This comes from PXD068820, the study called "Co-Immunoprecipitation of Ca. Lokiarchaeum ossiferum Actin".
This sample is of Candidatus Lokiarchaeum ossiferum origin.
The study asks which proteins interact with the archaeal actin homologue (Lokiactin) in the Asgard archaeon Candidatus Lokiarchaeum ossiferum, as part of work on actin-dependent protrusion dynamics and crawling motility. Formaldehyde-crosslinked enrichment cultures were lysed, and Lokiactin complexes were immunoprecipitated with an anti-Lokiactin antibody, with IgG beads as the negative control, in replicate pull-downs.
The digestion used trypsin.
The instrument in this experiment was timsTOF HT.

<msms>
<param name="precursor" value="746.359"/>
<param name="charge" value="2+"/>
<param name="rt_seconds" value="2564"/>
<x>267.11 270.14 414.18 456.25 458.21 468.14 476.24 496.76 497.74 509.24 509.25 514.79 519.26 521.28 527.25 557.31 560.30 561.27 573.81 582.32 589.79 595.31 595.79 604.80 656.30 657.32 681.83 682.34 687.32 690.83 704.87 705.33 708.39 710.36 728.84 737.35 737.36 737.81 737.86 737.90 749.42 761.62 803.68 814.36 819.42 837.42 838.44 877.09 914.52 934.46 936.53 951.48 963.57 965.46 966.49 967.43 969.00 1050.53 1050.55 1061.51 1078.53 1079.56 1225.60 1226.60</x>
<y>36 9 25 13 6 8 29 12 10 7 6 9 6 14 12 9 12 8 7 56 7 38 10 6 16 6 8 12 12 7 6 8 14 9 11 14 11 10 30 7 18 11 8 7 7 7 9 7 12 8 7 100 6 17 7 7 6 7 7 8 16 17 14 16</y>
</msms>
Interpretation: EHFIEEFGDQLK
Probability correct: 99%
Calculated mass: 1490.7042 Da
Share of listed intensity explained: 25%
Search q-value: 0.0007
Protein match: Protein pelota homolog (pelA, A0ABY6HR52)
Position in protein: 210-221
Species: Candidatus Lokiarchaeum
Assigned peaks: b2+ 267.11; b3+ 414.18; b4-H2O+ 509.25; b4+ 527.25; y5+ 560.30; y10-NH3++ 604.80; b5+ 656.30; y11++ 681.83; y11++ M+1 682.34; parent-H2O++ 737.36; y8+ 965.46; y9-NH3+ 1061.51; y9+ 1078.53; y10+ 1225.60; y10+ M+1 1226.60